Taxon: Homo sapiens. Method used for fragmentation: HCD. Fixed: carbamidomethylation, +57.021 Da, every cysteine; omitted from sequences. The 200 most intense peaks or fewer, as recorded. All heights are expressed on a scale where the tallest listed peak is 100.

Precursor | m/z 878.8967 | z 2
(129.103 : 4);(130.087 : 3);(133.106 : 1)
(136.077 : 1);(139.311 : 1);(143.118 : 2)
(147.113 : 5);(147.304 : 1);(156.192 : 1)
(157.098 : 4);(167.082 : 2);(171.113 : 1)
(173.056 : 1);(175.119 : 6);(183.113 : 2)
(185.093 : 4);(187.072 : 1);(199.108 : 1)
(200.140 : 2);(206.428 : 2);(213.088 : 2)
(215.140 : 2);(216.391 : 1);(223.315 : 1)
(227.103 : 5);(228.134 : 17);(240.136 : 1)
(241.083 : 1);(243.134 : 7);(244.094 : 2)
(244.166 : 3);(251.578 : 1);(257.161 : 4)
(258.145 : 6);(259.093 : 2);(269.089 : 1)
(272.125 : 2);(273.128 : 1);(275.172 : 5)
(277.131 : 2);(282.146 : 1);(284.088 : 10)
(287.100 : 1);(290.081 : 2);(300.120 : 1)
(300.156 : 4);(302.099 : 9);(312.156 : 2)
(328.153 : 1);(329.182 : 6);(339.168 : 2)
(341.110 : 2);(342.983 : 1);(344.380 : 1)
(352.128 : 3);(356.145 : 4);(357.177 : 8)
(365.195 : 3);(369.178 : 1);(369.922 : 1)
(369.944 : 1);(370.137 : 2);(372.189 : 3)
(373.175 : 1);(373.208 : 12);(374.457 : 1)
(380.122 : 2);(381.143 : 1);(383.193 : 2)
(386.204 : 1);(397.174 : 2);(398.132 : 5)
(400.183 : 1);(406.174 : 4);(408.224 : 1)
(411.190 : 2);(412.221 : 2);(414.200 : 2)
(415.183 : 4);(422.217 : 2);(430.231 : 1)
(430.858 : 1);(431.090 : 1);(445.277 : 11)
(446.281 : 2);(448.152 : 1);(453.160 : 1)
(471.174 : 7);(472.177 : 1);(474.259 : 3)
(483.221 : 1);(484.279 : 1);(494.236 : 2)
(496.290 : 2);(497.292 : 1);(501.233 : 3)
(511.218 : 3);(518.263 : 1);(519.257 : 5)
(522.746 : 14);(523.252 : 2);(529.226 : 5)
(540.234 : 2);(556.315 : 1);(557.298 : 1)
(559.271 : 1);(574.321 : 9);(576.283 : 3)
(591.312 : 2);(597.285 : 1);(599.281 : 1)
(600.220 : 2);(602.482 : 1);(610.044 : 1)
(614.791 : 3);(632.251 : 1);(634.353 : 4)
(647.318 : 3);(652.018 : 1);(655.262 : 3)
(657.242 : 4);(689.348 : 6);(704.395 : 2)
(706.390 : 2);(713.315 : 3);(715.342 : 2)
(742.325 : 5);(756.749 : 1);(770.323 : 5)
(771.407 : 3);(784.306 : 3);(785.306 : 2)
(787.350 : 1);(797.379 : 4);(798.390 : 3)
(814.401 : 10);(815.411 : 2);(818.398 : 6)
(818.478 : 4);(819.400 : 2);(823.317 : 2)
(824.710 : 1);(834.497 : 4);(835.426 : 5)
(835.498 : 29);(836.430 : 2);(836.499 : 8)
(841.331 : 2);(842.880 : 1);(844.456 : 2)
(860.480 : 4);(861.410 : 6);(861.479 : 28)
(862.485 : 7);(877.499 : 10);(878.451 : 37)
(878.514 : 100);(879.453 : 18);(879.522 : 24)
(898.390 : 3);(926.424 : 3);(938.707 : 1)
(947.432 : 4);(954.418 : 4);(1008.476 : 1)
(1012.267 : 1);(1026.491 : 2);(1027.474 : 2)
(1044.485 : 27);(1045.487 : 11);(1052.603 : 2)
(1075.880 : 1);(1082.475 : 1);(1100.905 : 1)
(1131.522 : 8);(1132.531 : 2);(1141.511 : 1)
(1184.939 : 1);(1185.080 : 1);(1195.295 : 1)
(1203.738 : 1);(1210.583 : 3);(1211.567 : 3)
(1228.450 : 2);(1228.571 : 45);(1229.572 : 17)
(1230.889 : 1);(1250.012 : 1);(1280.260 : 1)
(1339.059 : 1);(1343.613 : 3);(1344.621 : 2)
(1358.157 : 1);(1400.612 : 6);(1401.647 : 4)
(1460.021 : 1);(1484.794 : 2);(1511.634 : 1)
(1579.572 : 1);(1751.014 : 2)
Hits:
* GGLEGDPSPEEDEGIQK: confident, 99%
Mods: none | Chemical formula: C72H113N19O32 | Mass error: -0.6 ppm | Explained intensity: 40% | Bonds covered: 13 of 16
Ion assignments: y1 +K = 147.113 | y2 +Q = 275.172 | y4 +GI = 445.277 | y5 +E = 574.321 | y6 +D = 689.348 | y7 +E = 818.398 | y8 +E = 947.432 | y9 +P = 1044.485 | y9^2 = 522.746 | y10 +S = 1131.522 | y11 +P = 1228.571 | y11^2 = 614.791 | y13 +GD = 1400.612 | b3 +GGL = 228.134 | b4 +E = 357.177 | b5 +G = 414.200 | b6 +D = 529.226 | b8 +PS = 713.315 | y1-18 = 129.103 | y1-17 = 130.087 | y2-18 = 257.161 | y2-17 = 258.145 | y5-18 = 556.315 | y5-17 = 557.298 | b4-18 = 339.168 | b6-18 = 511.218 | a3 = 200.140 | a4 = 329.182 | a5 = 386.204 | a6 = 501.233 | internal GL-28 = 143.118 | internal PS-28 = 157.098 | internal PS-18 = 167.082 | internal GL = 171.113 | internal GD = 173.056 | internal PS = 185.093 | internal EG = 187.072 | internal PE-28 = 199.108 | internal DP = 213.088 | internal LE-28 = 215.140 | internal PE = 227.103 | internal EE-18 = 241.083 | internal LE = 243.134 | internal EE = 259.093 | internal PSP = 282.146 | internal EGD-18 = 284.088 | internal DPS = 300.120 | internal GLE = 300.156 | internal EGD = 302.099 | internal PEE = 356.145 | internal DPSP = 397.174 | internal PSPE = 411.190 | internal LEGD = 415.183 | internal PEED = 471.174 | internal PSPEE = 540.234 | internal PEEDE = 600.220 | internal PSPEED = 655.262 | internal PEEDEG = 657.242 | y4 M+1 = 446.281 | internal PEED M+1 = 472.177 | y9^2 M+1 = 523.252 | y7 M+1 = 819.400 | y9 M+1 = 1045.487 | y10 M+1 = 1132.531 | y11 M+1 = 1229.572